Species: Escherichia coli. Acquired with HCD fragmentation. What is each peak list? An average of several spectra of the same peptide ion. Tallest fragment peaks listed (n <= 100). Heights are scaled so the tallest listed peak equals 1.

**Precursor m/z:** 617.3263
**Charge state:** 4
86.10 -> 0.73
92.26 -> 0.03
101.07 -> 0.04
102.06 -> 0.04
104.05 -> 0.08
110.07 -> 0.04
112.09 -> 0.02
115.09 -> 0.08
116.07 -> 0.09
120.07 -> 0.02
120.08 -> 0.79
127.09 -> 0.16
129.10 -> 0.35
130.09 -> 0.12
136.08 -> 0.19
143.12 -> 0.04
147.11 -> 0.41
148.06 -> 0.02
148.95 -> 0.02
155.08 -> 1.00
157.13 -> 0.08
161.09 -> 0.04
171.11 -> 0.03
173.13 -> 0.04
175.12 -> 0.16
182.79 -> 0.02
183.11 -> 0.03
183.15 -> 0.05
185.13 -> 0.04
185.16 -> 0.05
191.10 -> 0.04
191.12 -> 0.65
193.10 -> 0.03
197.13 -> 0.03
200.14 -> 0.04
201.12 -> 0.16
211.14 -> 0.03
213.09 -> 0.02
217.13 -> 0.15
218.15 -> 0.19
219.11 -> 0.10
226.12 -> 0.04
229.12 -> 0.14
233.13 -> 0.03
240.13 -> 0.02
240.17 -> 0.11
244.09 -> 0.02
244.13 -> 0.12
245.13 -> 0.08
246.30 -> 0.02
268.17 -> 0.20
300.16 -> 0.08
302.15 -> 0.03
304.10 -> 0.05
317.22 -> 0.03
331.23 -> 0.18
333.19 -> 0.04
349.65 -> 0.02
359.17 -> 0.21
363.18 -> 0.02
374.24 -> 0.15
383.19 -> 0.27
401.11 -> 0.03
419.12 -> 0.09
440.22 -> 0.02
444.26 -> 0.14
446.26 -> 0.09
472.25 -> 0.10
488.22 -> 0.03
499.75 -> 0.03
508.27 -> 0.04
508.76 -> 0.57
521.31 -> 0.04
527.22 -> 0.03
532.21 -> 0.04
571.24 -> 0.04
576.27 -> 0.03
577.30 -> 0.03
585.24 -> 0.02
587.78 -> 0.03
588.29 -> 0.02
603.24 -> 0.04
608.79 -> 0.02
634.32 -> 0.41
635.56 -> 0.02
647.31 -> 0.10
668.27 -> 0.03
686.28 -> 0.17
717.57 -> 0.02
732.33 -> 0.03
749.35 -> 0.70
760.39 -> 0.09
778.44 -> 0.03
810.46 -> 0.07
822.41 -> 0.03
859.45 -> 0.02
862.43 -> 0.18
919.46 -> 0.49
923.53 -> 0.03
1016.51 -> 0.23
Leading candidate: EGTRPAVVIPTN[+0.9840]EELVIAQDASR
Conf.: 90%
Monoisotopic mass: 2465.2762 Da; Cleavages seen: 8 of 22; Residues the ladder does not order: E1-V8, P10-L15, Q19-D20, A21-S22
Peak assignments: 86.10 (Imm-L/I), 101.07 (Imm-Q), 102.06 (a1), 112.09 (Imm-R-NH3), 175.12 (y1), 245.13 (y2-NH3), 333.19 (y3), 576.27 (y5), 647.31 (y6), 760.39 (y7), 810.46 (b8), 859.45 (y8), 923.53 (b9)